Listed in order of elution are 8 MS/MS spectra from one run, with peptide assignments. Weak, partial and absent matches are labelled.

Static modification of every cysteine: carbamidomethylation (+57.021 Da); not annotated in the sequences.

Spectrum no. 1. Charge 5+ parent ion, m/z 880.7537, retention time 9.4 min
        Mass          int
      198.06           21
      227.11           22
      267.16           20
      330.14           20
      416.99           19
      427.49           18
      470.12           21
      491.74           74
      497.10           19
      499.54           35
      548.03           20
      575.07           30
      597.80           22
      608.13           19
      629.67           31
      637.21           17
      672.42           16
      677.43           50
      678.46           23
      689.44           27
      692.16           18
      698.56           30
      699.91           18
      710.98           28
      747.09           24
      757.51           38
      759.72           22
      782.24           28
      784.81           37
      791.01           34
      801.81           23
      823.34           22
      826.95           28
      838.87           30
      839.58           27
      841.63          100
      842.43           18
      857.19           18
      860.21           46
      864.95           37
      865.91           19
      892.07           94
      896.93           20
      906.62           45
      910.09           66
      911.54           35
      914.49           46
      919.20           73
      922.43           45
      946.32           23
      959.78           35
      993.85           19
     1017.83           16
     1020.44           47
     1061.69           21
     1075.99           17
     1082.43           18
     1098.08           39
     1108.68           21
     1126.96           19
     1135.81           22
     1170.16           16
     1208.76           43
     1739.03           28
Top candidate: unknown
Observed mass: 4398.732 Da

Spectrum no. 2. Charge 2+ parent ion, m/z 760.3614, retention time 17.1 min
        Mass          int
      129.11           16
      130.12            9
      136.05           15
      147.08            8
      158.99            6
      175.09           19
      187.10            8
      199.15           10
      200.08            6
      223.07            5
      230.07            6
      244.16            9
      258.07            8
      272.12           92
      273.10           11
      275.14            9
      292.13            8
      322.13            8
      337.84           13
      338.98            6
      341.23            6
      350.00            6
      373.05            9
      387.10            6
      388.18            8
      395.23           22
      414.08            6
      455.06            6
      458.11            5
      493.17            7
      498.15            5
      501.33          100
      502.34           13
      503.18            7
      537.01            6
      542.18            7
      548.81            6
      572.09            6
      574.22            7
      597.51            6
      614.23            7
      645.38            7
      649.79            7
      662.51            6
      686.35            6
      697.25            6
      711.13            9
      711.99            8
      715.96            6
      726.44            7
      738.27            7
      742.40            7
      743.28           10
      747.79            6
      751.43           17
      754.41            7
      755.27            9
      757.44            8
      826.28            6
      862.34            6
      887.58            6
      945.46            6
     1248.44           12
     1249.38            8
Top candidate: YWDELSPNKDPR (0.45)
Observed mass: 1518.708 Da
Identified fragments: y2 at 272.12, y1 at 175.09, precursor-H2O²⁺ at 751.43, b10 at 1248.44, b10 isotope at 1249.38, a2 at 322.13, y6 at 726.44, Imm-W at 158.99, y3 at 387.10, b2 at 350.00, y4-NH3 at 498.15

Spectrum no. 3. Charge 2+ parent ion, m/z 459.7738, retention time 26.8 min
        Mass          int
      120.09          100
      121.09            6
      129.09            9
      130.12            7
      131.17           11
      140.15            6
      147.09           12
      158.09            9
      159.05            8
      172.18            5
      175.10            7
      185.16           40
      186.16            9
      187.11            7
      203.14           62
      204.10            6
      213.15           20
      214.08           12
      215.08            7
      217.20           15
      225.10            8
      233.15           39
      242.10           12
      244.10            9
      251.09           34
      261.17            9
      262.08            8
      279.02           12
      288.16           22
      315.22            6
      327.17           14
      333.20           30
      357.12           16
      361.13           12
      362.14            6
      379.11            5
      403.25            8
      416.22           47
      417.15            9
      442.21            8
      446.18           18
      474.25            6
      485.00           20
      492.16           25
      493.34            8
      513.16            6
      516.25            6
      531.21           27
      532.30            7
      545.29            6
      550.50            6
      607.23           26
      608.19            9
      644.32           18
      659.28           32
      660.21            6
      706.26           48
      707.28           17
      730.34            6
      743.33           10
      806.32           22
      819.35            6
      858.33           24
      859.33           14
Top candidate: VLVDIFGR (0.95)
Share of listed intensity explained: 33%
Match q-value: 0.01
Species: Drosophila melanogaster
Observed mass: 917.533 Da
Identified fragments: Imm-F at 120.09, y6 at 706.26, a2 at 185.16, y5 at 607.23, y4 at 492.16, b2 at 213.15, y6 isotope at 707.28, y3-H2O at 361.13, y5 isotope at 608.19, y1-NH3 at 158.09, y4 isotope at 493.34, y1 at 175.10, y4-H2O at 474.25, y7 at 819.35, y3 at 379.11

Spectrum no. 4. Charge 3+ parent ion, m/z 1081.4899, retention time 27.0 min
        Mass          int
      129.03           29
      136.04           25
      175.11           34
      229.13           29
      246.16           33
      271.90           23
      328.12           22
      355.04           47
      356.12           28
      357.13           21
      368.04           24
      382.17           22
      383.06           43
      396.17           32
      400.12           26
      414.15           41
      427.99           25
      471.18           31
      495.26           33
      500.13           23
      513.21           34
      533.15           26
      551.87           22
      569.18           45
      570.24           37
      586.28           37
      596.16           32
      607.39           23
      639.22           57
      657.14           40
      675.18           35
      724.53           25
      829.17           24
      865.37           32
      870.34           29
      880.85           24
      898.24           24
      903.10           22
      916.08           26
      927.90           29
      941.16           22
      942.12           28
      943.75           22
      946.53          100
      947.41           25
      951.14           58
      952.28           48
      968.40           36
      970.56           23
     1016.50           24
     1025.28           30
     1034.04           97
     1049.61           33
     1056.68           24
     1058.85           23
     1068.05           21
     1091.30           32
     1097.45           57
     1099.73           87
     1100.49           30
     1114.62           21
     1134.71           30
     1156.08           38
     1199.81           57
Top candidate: DAASTSAAVASIMPDDAASSAGVSDYFDHKER (0.90)
Share of listed intensity explained: 24%
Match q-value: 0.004
Observed mass: 3241.448 Da
Identified fragments: y19²⁺ at 1034.04, y20²⁺ at 1099.73, y22²⁺ at 1199.81, y4 at 569.18, y21²⁺ at 1156.08, b8 at 675.18, y1 at 175.11, y16²⁺ at 870.34, y17²⁺ at 927.90, b6 at 533.15, b5-H2O at 427.99, Imm-Y at 136.04

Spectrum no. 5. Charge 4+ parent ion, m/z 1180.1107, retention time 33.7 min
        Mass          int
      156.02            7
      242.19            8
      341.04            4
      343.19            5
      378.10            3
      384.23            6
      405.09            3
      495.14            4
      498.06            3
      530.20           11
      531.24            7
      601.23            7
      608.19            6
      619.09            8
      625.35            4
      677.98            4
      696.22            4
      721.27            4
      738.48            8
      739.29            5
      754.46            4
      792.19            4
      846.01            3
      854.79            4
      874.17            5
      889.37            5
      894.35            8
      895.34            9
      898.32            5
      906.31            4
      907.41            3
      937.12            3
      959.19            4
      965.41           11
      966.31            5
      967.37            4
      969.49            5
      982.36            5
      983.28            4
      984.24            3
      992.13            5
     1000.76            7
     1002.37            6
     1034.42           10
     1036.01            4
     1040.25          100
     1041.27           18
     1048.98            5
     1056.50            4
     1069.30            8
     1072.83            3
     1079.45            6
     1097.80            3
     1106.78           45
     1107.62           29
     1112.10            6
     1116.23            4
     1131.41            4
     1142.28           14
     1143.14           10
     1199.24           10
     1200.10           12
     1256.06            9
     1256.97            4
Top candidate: unassigned
Observed mass: 4716.414 Da

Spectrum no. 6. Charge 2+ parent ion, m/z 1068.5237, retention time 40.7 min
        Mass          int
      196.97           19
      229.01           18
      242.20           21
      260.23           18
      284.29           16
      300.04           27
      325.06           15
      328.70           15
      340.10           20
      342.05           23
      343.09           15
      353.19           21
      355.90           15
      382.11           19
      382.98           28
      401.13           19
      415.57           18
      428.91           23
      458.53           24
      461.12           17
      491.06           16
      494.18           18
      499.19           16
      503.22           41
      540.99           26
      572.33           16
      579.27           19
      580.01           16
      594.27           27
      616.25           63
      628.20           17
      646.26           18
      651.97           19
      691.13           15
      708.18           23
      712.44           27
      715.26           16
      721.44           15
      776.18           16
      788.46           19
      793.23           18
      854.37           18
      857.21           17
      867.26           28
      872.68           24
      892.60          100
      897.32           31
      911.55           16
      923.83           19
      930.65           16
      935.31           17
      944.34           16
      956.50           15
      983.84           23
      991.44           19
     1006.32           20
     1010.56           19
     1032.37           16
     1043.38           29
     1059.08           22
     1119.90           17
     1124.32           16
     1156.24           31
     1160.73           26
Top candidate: unassigned
Observed mass: 2135.033 Da

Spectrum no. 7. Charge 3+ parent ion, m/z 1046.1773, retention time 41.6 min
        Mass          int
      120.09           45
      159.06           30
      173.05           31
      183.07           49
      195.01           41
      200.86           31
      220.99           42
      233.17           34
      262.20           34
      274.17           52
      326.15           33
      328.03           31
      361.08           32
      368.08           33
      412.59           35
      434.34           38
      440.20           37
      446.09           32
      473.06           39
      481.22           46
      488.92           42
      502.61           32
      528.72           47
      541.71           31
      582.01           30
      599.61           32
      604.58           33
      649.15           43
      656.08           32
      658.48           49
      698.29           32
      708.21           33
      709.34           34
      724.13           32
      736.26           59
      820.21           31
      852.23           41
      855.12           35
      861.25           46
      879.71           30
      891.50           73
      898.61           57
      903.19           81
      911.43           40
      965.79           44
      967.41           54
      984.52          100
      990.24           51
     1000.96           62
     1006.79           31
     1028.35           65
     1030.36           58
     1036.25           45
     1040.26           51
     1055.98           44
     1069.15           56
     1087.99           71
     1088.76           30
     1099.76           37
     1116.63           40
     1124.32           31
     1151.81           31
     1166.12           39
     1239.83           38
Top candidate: no reliable match
Observed mass: 3135.510 Da

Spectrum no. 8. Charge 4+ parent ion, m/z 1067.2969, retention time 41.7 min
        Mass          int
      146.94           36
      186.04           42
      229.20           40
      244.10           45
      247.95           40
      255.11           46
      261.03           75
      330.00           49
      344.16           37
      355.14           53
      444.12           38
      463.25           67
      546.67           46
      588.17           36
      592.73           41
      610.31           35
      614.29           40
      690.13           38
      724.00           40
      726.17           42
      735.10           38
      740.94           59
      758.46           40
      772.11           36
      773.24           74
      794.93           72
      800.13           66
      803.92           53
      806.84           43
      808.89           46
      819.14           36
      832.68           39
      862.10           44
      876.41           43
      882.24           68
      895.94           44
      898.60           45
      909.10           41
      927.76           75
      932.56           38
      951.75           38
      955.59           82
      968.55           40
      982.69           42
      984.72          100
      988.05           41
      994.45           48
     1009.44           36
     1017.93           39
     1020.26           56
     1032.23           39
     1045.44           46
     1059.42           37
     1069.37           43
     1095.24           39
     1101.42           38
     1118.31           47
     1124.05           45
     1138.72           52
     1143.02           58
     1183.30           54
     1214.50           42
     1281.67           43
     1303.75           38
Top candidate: no peptide assigned
Observed mass: 4265.158 Da

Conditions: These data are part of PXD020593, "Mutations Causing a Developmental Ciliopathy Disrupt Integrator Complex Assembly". The study's record names Drosophila melanogaster and Homo sapiens. Nuclear extracts, anti-FLAG agarose immunoprecipitation, S-Trap digestion with trypsin; nanoLC-MS/MS on C18 PepMap column, Orbitrap Fusion, positive mode top-speed DDA with ion-trap CID MS/MS, label free. Peptides were generated by digestion with trypsin. The measurements were made on Orbitrap Fusion. Fragment masses are of low resolution, good to about 0.5 m/z.